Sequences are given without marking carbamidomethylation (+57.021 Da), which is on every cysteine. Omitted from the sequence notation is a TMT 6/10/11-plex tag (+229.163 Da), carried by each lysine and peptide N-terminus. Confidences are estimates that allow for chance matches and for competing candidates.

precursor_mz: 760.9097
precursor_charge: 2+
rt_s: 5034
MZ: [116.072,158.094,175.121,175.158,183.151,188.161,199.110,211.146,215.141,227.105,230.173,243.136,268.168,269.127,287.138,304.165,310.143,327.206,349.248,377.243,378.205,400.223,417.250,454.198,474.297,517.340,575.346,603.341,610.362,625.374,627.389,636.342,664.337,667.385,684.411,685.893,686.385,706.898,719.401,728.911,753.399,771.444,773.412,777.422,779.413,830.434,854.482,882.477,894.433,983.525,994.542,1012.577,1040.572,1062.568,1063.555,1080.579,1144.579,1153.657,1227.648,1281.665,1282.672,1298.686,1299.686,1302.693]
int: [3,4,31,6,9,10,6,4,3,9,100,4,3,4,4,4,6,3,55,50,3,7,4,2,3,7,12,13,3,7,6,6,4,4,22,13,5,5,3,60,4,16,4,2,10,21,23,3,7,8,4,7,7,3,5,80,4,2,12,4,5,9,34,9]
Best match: FPEM[+15.9949]SGPILER
Assignment confidence: 99%
Other candidates: none in contention
Precursor mass error: +9.3 ppm | Intensity explained: 71% | Protein's organism: Desulfitobacterium hafniense | Measured neutral mass: 1519.805 Da | Order not fixed by the main ion series: P7-I8
Labelled peaks: 158.094 [y1-17], 175.121 [y1], 230.173 [whole tag], 268.168 [int. GPI], 287.138 [y2-17], 304.165 [y2], 349.248 [a1], 377.243 [b1], 400.223 [y3-17], 417.250 [y3], 474.297 [b2], 575.346 [a3], 603.341 [b3], 610.362 [y5-17], 627.389 [y5], 667.385 [y6-17], 684.411 [y6], 728.911 [parent-64^2+], 771.444 [y7], 773.412 [b5-64], 830.434 [b6-64], 854.482 [y8-64], 894.433 [b6], 983.525 [y9-64], 1040.572 [b8-64], 1080.579 [y10-64], 1144.579 [y10], 1153.657 [b9-64]

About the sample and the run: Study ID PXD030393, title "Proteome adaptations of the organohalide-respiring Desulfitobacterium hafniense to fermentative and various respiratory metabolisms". Material from Desulfitobacterium hafniense DCB-2 was analysed. Sample details: strain: DCB-2; material: cells; extract: OFF-Gel peptide fraction; fraction: 02. The peptides come from proteins digested with trypsin. Spectra were acquired by HCD fragmentation; the instrument was Orbitrap Fusion Lumos.